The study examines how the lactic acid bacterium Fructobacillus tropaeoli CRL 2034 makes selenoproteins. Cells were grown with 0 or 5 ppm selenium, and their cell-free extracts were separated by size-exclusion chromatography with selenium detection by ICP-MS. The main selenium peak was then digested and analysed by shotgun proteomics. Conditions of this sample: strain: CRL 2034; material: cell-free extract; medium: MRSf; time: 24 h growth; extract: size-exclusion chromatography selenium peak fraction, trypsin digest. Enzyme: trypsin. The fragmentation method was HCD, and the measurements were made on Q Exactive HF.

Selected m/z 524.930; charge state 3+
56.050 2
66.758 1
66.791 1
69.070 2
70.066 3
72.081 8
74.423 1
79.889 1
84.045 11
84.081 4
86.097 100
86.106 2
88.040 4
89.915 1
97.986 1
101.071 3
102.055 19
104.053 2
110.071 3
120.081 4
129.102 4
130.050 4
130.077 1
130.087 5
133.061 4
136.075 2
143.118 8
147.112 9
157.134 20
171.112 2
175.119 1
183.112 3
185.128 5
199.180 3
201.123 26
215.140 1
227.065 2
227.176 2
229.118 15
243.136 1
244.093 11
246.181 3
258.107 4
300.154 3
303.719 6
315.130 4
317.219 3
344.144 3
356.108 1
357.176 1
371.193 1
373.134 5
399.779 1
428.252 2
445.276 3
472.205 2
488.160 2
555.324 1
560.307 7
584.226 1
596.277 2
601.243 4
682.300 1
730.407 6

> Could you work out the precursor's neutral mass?
1571.768 Da, obtained as 3 × (m/z − 1.00728).

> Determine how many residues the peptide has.
Length: 14 residues.

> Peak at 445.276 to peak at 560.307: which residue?
The gap equals 115.031 and corresponds to aspartate (D), which has a residue mass of 115.027.

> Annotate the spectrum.
147.112 (y1); 246.181 (y2); 317.219 (y3); 445.276 (y4); 560.307 (y5); 730.407 (y7); 229.118 (b2); 344.144 (b3); 472.205 (b4); 601.243 (b5); 129.102 (y1-H2O); 130.087 (y1-NH3); 428.252 (y4-NH3); 88.040 (a1); 201.123 (a2); 143.118 (internal-GL-CO); 171.112 (internal-GL); 215.140 (internal-EL-CO); 243.136 (internal-EL); 244.093 (internal-DQ); 258.107 (internal-QE); 300.154 (internal-LEG); 315.130 (internal-DQA); 357.176 (internal-LDQ); 371.193 (internal-QEL); 373.134 (internal-DQE); 72.081 (Imm-V); 84.045 (Imm-E-H2O); 84.081 (Imm-K-NH3); 86.097 (Imm-L/I); 101.071 (Imm-Q); 102.055 (Imm-E)

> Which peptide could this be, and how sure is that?
DLDQELEGLDQAVK
Certainty: very high, 99%